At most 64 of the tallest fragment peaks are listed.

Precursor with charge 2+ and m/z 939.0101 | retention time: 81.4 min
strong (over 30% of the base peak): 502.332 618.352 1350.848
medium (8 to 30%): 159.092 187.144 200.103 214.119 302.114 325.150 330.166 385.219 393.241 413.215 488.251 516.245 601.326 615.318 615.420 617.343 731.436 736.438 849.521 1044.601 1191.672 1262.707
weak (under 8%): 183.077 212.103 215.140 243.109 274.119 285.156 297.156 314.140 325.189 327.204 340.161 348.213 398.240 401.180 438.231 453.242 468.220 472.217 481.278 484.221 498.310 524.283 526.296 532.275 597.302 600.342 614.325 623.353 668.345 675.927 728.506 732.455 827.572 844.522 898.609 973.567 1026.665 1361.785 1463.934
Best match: TIDWVAFAEIIPQNQK[+4.0251]
Posterior probability: 99%
PTMs: a SILAC label on K16; Chemical formula: C87H129[2H]4N21O25; Monoisotopic mass: 1876.0033 Da; Precursor mass error: +1.3 ppm; Intensity explained: 49%; Bonds covered: 11 of 15; Organism: Homo sapiens; Stretches of unproven order: T1-I2, P12-Q13, N14-K16
Ions assigned: Imm-W at 159.092 | a(2) at 187.144 | b(2) at 215.140 | QN internal at 243.109 | DW-CO internal at 274.119 | DW internal at 302.114 | b(3) at 330.166 | PQN internal at 340.161 | y(3) at 393.241 | DWV internal at 401.180 | PQNQ internal at 468.220 | DWVA internal at 472.217 | a(4) at 488.251 | b(4) at 516.245 | b(5)-H2O at 597.302 | y(5)-NH3 at 601.326 | b(5) at 615.318 | y(5) at 618.352 | b(6)-H2O at 668.345 | y(6) at 731.436 | y(7) at 844.522 | y(8) at 973.567 | y(9) at 1044.601 | y(10) at 1191.672 | y(11) at 1262.707 | y(12) at 1361.785

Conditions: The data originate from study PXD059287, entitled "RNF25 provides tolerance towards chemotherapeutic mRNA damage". Organism(s): Homo sapiens. Sample details: strain: HAP1; material: cells; dose: 5 µM; time: 4 hours; extract: diGly (ubiquitin remnant) peptide enrichment. Digestion protease: trypsin. Fragmentation by HCD; spectra measured on Q Exactive Plus.